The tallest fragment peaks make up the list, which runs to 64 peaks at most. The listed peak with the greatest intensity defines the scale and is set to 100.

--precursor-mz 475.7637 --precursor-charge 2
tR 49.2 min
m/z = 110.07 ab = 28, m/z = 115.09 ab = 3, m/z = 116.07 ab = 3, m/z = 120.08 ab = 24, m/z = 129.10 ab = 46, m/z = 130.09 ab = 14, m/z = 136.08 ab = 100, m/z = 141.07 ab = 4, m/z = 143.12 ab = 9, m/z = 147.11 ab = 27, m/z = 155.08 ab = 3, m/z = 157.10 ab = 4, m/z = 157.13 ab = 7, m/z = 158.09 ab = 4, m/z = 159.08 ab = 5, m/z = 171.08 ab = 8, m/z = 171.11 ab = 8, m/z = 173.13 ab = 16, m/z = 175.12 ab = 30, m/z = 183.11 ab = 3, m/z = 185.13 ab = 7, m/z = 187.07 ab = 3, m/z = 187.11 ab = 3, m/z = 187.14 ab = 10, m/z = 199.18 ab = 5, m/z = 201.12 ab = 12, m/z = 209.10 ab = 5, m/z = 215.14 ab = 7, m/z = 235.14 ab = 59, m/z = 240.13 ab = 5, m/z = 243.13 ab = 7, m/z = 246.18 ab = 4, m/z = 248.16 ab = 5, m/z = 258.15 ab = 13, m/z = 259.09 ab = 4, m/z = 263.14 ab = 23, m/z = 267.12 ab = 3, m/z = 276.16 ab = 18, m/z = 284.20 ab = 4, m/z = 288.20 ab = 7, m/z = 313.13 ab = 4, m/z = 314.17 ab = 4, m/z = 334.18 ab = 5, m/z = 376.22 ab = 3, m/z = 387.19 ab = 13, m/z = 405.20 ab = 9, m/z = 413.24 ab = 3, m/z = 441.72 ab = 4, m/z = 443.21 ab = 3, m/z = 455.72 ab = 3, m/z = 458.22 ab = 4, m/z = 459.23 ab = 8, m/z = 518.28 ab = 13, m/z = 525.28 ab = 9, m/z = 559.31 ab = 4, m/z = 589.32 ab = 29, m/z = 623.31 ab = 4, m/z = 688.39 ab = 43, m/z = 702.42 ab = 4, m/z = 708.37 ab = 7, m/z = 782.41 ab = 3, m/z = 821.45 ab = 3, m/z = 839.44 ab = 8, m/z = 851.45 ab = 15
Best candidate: VYVALEEK (0.99)
Chemical formula: C44H71N9O14
Theoretical neutral mass: 949.5120 Da
Mass error: +0.8 ppm
Cleavages seen: 7 of 7
Observed mass: 949.513 Da
Cleavage: one end was not made by the enzyme
Assigned peaks:
m/z = 110.07 ab = 28 assignment = ?, m/z = 115.09 ab = 3 assignment = ?, m/z = 116.07 ab = 3 assignment = ?, m/z = 120.08 ab = 24 assignment = ?, m/z = 129.10 ab = 46 assignment = y1-H2O, m/z = 130.09 ab = 14 assignment = y1-NH3, m/z = 136.08 ab = 100 assignment = immonium Y, m/z = 141.07 ab = 4 assignment = ?, m/z = 143.12 ab = 9 assignment = int. VA-CO, m/z = 147.11 ab = 27 assignment = y1, m/z = 155.08 ab = 3 assignment = ?, m/z = 157.10 ab = 4 assignment = ?, m/z = 157.13 ab = 7 assignment = int. AL-CO, m/z = 158.09 ab = 4 assignment = ?, m/z = 159.08 ab = 5 assignment = ?, m/z = 171.08 ab = 8 assignment = ?, m/z = 171.11 ab = 8 assignment = int. VA, m/z = 173.13 ab = 16 assignment = ?, m/z = 175.12 ab = 30 assignment = ?, m/z = 183.11 ab = 3 assignment = ?, m/z = 185.13 ab = 7 assignment = int. AL, m/z = 187.07 ab = 3 assignment = ?, m/z = 187.11 ab = 3 assignment = ?, m/z = 187.14 ab = 10 assignment = ?, m/z = 199.18 ab = 5 assignment = ?, m/z = 201.12 ab = 12 assignment = ?, m/z = 209.10 ab = 5 assignment = ?, m/z = 215.14 ab = 7 assignment = int. LE-CO, m/z = 235.14 ab = 59 assignment = a2, m/z = 240.13 ab = 5 assignment = ?, m/z = 243.13 ab = 7 assignment = int. LE, m/z = 246.18 ab = 4 assignment = ?, m/z = 248.16 ab = 5 assignment = ?, m/z = 258.15 ab = 13 assignment = y2-H2O, m/z = 259.09 ab = 4 assignment = int. EE, m/z = 263.14 ab = 23 assignment = b2, m/z = 267.12 ab = 3 assignment = ?, m/z = 276.16 ab = 18 assignment = y2, m/z = 284.20 ab = 4 assignment = int. VAL, m/z = 288.20 ab = 7 assignment = ?, m/z = 313.13 ab = 4 assignment = ?, m/z = 314.17 ab = 4 assignment = int. ALE, m/z = 334.18 ab = 5 assignment = int. YVA, m/z = 376.22 ab = 3 assignment = ?, m/z = 387.19 ab = 13 assignment = y3-H2O, m/z = 405.20 ab = 9 assignment = y3, m/z = 413.24 ab = 3 assignment = int. VALE, m/z = 441.72 ab = 4 assignment = ?, m/z = 443.21 ab = 3 assignment = int. ALEE, m/z = 455.72 ab = 3 assignment = ?, m/z = 458.22 ab = 4 assignment = ?, m/z = 459.23 ab = 8 assignment = ?, m/z = 518.28 ab = 13 assignment = y4, m/z = 525.28 ab = 9 assignment = ?, m/z = 559.31 ab = 4 assignment = ?, m/z = 589.32 ab = 29 assignment = y5, m/z = 623.31 ab = 4 assignment = ?, m/z = 688.39 ab = 43 assignment = y6, m/z = 702.42 ab = 4 assignment = ?, m/z = 708.37 ab = 7 assignment = ?, m/z = 782.41 ab = 3 assignment = ?, m/z = 821.45 ab = 3 assignment = ?, m/z = 839.44 ab = 8 assignment = ?, m/z = 851.45 ab = 15 assignment = y7

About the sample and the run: The digesting enzyme was trypsin. Acquisition details: instrument Orbitrap Exploris 480, fragmentation HCD.